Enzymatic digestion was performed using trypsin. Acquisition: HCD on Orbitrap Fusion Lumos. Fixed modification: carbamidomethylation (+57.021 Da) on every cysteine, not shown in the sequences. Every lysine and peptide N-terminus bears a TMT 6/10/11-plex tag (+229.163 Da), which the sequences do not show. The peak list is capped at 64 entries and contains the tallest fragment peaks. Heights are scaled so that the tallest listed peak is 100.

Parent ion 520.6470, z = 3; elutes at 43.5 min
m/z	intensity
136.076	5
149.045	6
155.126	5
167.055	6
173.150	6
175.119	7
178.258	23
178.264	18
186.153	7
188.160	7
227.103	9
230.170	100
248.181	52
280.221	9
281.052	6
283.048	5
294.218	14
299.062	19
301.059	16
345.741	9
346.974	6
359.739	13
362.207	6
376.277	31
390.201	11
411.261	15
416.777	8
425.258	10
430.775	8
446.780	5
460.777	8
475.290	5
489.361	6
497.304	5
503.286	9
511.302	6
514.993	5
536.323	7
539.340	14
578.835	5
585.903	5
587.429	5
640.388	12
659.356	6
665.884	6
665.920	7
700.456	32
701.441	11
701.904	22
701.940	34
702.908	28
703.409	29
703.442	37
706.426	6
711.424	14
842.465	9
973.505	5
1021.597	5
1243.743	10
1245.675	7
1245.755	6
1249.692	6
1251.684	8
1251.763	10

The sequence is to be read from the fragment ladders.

The precursor has m/z 520.6470 and charge 3+, which gives a neutral mass of 1558.919 Da.

y ladder (C-terminus first), start = water + proton (19.018):
y1 376.277: +357.259 = K(+229.16)
y2 539.340: +163.063 = Y
y3 640.388: +101.048 = T
y4 711.424: +71.036 = A
y5 842.465: +131.041 = M
y6 973.505: +131.040 = M
Delta mass, final y ion to intact peptide (MH+): 586.42 = K(+229.16) with the terminal +229.16

With a proton (1.007) as the starting point, the b ladder from the N-terminus reads:
b1 587.429: +586.422 = K(+229.16) with the terminal +229.16
b ion 1021.597: +434.168 = residues not identified by this step
Remainder from the last b ion to MH+ minus water: 520.32 = possibly K(+229.16) + Y (order not shown)

Calculated mass 1558.918 Da; matched peptide KMMATYK.

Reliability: very strong, 99%
Peak identities:
136.076  immonium Y
230.170  cleaved tag
294.218  b(1)^2
359.739  b(2)^2
376.277  y(1)
425.258  b(3)^2
460.777  b(4)^2
511.302  b(5)^2
539.340  y(2)
587.429  b(1)
640.388  y(3)
700.456  b(2)-18
701.441  b(2)-17
711.424  y(4)
842.465  y(5)
973.505  y(6)
1021.597  b(5)